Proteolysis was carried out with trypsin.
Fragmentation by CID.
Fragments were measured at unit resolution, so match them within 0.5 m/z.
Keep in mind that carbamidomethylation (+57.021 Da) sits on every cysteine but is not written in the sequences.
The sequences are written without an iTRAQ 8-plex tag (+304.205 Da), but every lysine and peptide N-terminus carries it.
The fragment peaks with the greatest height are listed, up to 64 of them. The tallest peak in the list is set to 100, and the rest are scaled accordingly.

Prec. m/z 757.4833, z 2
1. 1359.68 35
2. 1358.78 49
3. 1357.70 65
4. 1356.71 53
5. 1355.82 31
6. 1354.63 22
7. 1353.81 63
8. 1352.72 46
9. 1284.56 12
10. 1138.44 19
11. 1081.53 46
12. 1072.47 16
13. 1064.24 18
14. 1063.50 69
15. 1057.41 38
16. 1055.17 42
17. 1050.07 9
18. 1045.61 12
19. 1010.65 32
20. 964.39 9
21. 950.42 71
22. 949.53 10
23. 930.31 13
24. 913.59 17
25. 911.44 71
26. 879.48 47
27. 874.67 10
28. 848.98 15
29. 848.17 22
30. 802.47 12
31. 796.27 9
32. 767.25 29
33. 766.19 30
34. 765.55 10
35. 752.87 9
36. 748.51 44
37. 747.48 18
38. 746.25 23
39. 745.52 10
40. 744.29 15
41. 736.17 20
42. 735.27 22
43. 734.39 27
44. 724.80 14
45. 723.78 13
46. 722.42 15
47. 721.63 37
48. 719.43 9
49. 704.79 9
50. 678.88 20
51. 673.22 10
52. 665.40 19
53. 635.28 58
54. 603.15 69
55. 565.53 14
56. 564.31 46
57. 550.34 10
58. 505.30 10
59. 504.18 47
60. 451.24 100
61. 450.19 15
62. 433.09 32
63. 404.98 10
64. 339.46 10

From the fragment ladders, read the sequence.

A neutral mass of 1512.952 Da follows from the precursor at m/z 757.4833 with charge 2+.

We read the y series from the C-terminus, starting from water plus a proton (19.018):
y1 451.24: +432.22 = K(+304.21)
y2 564.31: +113.07 = L/I
y3 635.28: +70.97 = A
y5 911.44: +276.16 = maybe E + F, or E + M(+15.99), or L/I + Y; order not shown
y6 1010.65: +99.21 = V
y7 1081.53: +70.88 = A
Interval from the last y ion to the full peptide (MH+): 432.43 = Q with the terminal +304.21

Reading from the N-terminal end, the b series starts at a proton (1.007):
b1 433.09: +432.08 = Q with the terminal +304.21
b2 504.18: +71.09 = A
b3 603.15: +98.97 = V
b4 766.19: +163.04 = Y
b5 879.48: +113.29 = L/I
b6 950.42: +70.94 = A
b7 1063.50: +113.08 = L/I
What remains between the final b ion and the whole peptide (MH+, less water)? 432.45 = K(+304.21)

Answer: the peptide is QAVYLAIK, with calculated mass 1512.949 Da. Note that the steps do not separate L from I.

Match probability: 0.99
Peaks accounted for: b1 (433.09) | y1 (451.24) | b2 (504.18) | b2 iso1 (505.30) | y2 (564.31) | b3 (603.15) | y3 (635.28) | b4 (766.19) | b5 (879.48) | y5 (911.44) | b6 (950.42) | y6 (1010.65) | b7 (1063.50) | y7 (1081.53)